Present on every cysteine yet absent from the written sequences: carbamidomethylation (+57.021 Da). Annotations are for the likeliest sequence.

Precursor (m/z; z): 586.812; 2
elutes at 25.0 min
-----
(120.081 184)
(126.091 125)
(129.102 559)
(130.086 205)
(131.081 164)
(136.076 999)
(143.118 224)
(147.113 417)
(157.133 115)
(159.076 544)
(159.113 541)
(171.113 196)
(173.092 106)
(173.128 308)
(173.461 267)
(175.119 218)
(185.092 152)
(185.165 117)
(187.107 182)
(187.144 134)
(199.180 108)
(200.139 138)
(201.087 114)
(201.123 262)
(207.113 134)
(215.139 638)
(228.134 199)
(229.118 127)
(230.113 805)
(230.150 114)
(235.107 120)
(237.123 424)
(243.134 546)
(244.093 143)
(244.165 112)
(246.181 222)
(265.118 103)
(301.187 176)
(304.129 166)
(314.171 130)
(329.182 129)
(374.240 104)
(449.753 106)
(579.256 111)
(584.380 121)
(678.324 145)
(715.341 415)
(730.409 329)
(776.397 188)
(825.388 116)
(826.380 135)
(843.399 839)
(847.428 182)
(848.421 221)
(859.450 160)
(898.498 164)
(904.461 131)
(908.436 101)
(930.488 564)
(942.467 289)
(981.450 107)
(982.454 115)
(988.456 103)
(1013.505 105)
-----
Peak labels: 129.10 (y1-H2O+); 130.09 (y1-NH3+); 147.11 (y1+); 215.14 (a2+); 243.13 (b2+); 314.17 (b3+); 374.24 (y3+); 730.41 (y7+); 859.45 (y8+); 930.49 (y9+)
Ranked matches:
* LEAEGAEVNLK	99%
Explained intensity: 24% | Cleavages seen: 5 of 10 | Order not fixed by the main ion series: L1-E2, G5-V8, N9-L10
Apparently also in the isolation window: TGAVQEYTFR/2 at m/z 586.29, with 159.08 (b2+); 175.12 (y1+); 230.11 (b3+); 329.18 (b4+); 715.34 (y5+); 843.40 (y6+); 942.47 (y7+); 1013.51 (y8+)

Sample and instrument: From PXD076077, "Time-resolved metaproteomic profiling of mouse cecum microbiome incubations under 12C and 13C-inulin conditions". The protease here was trypsin. The measurements used Orbitrap Fusion as the mass spectrometer and HCD for fragmentation.